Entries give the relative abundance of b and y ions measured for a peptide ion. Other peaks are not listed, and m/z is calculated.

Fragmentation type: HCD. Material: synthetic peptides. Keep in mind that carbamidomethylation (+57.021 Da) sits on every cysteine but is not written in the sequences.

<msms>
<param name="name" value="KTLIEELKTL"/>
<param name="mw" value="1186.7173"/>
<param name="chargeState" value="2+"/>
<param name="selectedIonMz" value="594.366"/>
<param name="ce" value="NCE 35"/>
<MZ>132.102 230.150 233.150 343.234 361.245 456.318 474.329 528.819 585.361 603.371 714.403 732.414 827.487 845.498 955.582 958.582 1059.630</MZ>
<int>100 26 96 28 45 18 13 28 39 11 53 25 66 21 21 18 14</int>
<annotation>"y1" "b2" "y2" "b3" "y3" "b4" "y4" "b9 2+" "b5" "y5" "b6" "y6" "b7" "y7" "b8" "y8" "y9"</annotation>
</msms>

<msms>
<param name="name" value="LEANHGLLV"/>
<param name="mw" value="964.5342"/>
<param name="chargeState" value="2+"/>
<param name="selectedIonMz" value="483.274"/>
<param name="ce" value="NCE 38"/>
<MZ>118.086 231.170 243.134 283.140 311.651 314.171 428.214 538.335 565.273 622.294 652.378 723.415 735.378 848.462 852.457</MZ>
<int>35 21 28 7 14 2 3 11 10 100 3 6 47 3 4</int>
<annotation>"y1" "y2" "b2" "b5 2+" "b6 2+" "b3" "b4" "y5" "b5" "b6" "y6" "y7" "b7" "b8" "y8"</annotation>
</msms>

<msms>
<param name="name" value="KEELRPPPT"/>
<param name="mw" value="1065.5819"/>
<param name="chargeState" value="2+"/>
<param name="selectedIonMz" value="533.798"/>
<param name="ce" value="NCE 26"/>
<MZ>120.066 217.118 258.145 314.171 377.216 387.187 411.224 425.743 469.751 474.269 500.271 567.325 656.373 680.409 753.425 809.452 850.478 938.494</MZ>
<int>5 8 9 14 3 8 81 24 2 21 4 17 62 24 4 67 1 100</int>
<annotation>"y1" "y2" "b2" "y3" "b6 2+" "b3" "y4" "b7 2+" "y8 2+" "b8 2+" "b4" "y5" "b5" "y6" "b6" "y7" "b7" "y8"</annotation>
</msms>

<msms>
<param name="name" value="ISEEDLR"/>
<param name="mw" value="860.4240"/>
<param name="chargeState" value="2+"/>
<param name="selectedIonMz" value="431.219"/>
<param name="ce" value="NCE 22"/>
<MZ>175.119 201.123 288.203 330.166 331.161 374.677 403.230 459.209 532.273 574.235 661.315 748.347</MZ>
<int>2 23 16 2 1 4 4 1 12 3 51 100</int>
<annotation>"y1" "b2" "y2" "b3" "y5 2+" "y6 2+" "y3" "b4" "y4" "b5" "y5" "y6"</annotation>
</msms>

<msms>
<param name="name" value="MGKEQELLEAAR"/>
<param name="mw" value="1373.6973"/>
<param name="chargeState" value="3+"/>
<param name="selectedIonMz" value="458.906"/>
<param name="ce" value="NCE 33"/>
<MZ>175.119 189.069 246.156 280.164 317.193 352.158 408.700 446.236 559.320 574.265 593.825 622.336 672.404 703.308 801.446 816.392 929.505 1058.548</MZ>
<int>30 1 10 5 32 5 4 100 95 8 3 21 21 24 10 14 8 12</int>
<annotation>"y1" "b2" "y2" "y5 2+" "y3" "b6 2+" "b7 2+" "y4" "y5" "b5" "y10 2+" "y11 2+" "y6" "b6" "y7" "b7" "y8" "y9"</annotation>
</msms>

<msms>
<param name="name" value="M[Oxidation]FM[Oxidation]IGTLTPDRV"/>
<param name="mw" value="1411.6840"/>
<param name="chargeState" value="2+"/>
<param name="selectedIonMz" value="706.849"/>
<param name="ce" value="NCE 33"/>
<MZ>118.086 274.187 295.111 389.214 442.146 486.267 555.231 587.315 612.252 633.332 700.399 713.300 801.446 858.468 971.552 1118.587</MZ>
<int>1 17 32 7 62 55 6 33 2 3 20 3 21 100 52 14</int>
<annotation>"y1" "y2" "b2" "y3" "b3" "y4" "b4" "y5" "b5" "y11 2+" "y6" "b6" "y7" "y8" "y9" "y10"</annotation>
</msms>

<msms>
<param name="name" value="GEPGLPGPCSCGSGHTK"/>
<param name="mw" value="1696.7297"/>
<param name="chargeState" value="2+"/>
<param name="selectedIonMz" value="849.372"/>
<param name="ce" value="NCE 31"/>
<MZ>341.146 454.230 545.724 574.235 586.294 622.761 679.303 756.340 833.357 1090.440 1147.462 1244.515</MZ>
<int>8 18 11 3 2 100 3 39 3 8 11 82</int>
<annotation>"b4" "b5" "y10 2+" "y11 2+" "y6" "y12 2+" "y13 2+" "y15 2+" "y8" "y10" "y11" "y12"</annotation>
</msms>